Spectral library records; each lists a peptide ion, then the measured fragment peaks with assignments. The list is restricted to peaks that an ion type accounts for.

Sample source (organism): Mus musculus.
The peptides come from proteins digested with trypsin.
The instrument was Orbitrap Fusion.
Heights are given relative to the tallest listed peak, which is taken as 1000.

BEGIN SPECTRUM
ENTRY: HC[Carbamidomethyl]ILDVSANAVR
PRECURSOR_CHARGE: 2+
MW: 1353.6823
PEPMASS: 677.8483
m/z,Int.,Annotation
175.118,707,y1
298.097,985,b2
393.172,354,b3-H2O
411.181,401,b3
617.343,230,y6
639.294,200,b5
668.842,200,prec-H2O 2+
716.406,602,y7
831.433,560,y8
944.523,1000,y9
1057.601,694,y10
1217.630,630,y11
END SPECTRUM
Reliability: secure

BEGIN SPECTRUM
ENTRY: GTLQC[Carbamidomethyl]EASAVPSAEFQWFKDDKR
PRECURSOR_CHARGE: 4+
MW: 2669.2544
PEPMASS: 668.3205
m/z,Int.,Annotation
157.096,59,internal PS-CO
159.076,48,b2
175.118,153,y1
185.091,82,internal PS
254.151,54,b3-H2O
290.079,43,internal C[Carbamidomethyl]E
303.214,486,y2
361.114,43,internal C[Carbamidomethyl]EA
385.174,65,internal PSAE
418.237,55,y3
533.265,60,y4
551.937,253,y13 3+
635.321,68,y9 2+
661.362,65,y5
699.839,46,y10 2+
735.365,93,y11 2+
778.877,248,y12 2+
808.436,153,y6
818.399,99,y13-H2O 2+
818.893,112,y13-NH3 2+
827.403,1000,y13 2+
829.353,108,b8-H2O
876.945,50,y14 2+
900.400,144,b9-H2O
918.391,122,b9
994.508,148,y7
1122.560,63,y8
1269.641,71,y9
END SPECTRUM
Reliability: secure

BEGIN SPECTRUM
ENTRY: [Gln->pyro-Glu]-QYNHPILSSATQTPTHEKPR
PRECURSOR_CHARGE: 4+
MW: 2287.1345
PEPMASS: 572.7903
m/z,Int.,Annotation
175.118,177,y1
199.107,107,internal TP
201.123,116,internal LS
230.113,250,internal TQ
247.107,133,a2
272.173,214,y2
333.689,255,y5 2+
400.268,198,y3
432.735,403,y7 2+
474.252,214,y8-H2O 2+
483.262,409,y8 2+
526.205,455,b4
538.779,275,y9-NH3 2+
588.810,121,y10-H2O 2+
597.813,450,y10 2+
633.337,262,y11 2+
666.368,128,y5
667.846,175,y12-H2O 2+
676.847,147,y12 2+
708.346,256,a6
711.361,190,y13-H2O 2+
736.344,1000,b6
849.426,373,b7
864.472,927,y7
918.445,239,b8-H2O
965.516,389,y8
1005.487,170,b9-H2O
END SPECTRUM
Reliability: secure